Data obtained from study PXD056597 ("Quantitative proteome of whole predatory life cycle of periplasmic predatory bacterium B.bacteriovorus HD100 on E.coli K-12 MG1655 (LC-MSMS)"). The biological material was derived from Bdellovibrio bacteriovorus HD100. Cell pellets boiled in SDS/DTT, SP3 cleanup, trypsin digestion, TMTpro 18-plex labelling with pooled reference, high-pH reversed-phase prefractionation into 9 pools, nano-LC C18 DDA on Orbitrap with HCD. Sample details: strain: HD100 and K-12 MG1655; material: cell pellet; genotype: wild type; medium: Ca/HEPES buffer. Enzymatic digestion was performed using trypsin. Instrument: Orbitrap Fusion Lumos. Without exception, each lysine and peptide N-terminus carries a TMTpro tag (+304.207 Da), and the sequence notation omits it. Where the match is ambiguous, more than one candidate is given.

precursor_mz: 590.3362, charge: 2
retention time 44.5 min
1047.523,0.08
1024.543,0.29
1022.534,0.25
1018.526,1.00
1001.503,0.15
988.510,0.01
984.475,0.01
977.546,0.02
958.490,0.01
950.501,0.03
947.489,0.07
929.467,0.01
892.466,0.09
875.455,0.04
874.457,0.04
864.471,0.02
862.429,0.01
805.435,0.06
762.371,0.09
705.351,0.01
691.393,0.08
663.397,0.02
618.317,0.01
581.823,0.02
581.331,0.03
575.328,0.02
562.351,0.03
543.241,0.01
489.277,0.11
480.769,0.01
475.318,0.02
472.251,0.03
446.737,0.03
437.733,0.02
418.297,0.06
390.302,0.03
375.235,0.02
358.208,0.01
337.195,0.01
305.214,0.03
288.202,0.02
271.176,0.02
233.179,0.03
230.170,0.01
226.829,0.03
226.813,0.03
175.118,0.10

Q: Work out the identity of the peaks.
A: 489.277 [y4], 175.118 [y1], 762.371 [y7], 892.466 [b6], 691.393 [b4], 805.435 [b5], 418.297 [b1], 875.455 [b6-H2O isotope], 874.457 [b6-H2O], 562.351 [b3], 390.302 [a1], 581.331 [p-H2O 2+], 472.251 [y4-NH3], 305.214 [tag ion], 288.202 [y2], 475.318 [b2], 271.176 [y2-NH3], 375.235 [y3], 864.471 [a6], 581.823 [p-NH3 2+], 663.397 [a4], 358.208 [y3-NH3], 705.351 [y6], 618.317 [y5]

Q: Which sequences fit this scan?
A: LGSENSLR
Conf.: secure
Other possibilities: nothing close

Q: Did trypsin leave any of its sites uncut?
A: Missed sites: 0.

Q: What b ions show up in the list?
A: b1, b2, b3, b4, b5 and b6.

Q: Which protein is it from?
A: Lipoprotein (Bd0735, Q6MPV5), residues 214 to 221.

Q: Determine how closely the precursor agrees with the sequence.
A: The m/z should be 590.3363 in theory, so the error is -0.1 ppm.